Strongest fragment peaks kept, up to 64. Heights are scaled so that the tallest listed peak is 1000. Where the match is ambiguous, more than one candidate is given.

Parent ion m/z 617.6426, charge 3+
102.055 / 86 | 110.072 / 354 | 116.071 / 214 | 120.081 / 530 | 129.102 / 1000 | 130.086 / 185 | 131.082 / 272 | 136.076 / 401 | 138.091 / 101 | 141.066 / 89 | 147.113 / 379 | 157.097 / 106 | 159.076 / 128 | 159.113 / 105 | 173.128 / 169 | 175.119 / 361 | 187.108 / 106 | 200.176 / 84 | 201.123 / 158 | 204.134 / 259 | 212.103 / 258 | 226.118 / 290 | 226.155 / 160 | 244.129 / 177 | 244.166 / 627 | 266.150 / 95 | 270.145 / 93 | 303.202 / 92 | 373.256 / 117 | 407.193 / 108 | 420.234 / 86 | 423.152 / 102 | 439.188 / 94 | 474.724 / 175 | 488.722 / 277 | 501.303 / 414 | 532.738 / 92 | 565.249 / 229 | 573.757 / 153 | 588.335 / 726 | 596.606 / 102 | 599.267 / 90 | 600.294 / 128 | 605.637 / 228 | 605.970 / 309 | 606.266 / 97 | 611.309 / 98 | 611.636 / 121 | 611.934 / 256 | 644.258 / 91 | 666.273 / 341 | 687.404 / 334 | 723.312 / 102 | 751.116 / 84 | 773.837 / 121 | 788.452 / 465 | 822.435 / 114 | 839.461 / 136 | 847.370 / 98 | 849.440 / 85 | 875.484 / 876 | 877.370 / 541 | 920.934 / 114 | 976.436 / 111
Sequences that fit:
1. DKYGSDPNVSTVSPTVGK (0.99)
Modified residues: none
Calculated monoisotopic mass: 1849.9058 Da
Mass error: +0.1 ppm
Intensity explained: 57%
Protein match: Protein translocase subunit SecDF (secDF, O32047)
Species: Bacillus subtilis
Order not shown by the fragments: D1-K2, G4-D6, P7-N8, P14-T15
Assignments: y1 (147.113), y2 (204.134), y3 (303.202), y5 (501.303), y6 (588.335), y7 (687.404), y8 (788.452), y9 (875.484), b2 (244.129), b3 (407.193), b6 (666.273), b8 (877.370), b8^2+ (439.188), b9 (976.436), b9^2+ (488.722), y1-H2O (129.102), y1-NH3 (130.086), y2-NH3 (187.108), b2-H2O (226.118), b11-H2O^2+ (573.757), p-H2O^3+ (611.636), internal-VG (157.097), internal-TV-CO (173.128), internal-TV (201.123), internal-PN (212.103), internal-YGSD (423.152), imm Y (136.076)

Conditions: Organism(s): Bacillus subtilis subsp. subtilis str. 168. Experimental condition: strain: 168; material: cell debris (insoluble fraction); treatment: in-cell crosslinking with DSSO; fraction: SCX 14. Cleavage enzyme: trypsin. The peptides were measured on Q Exactive HF.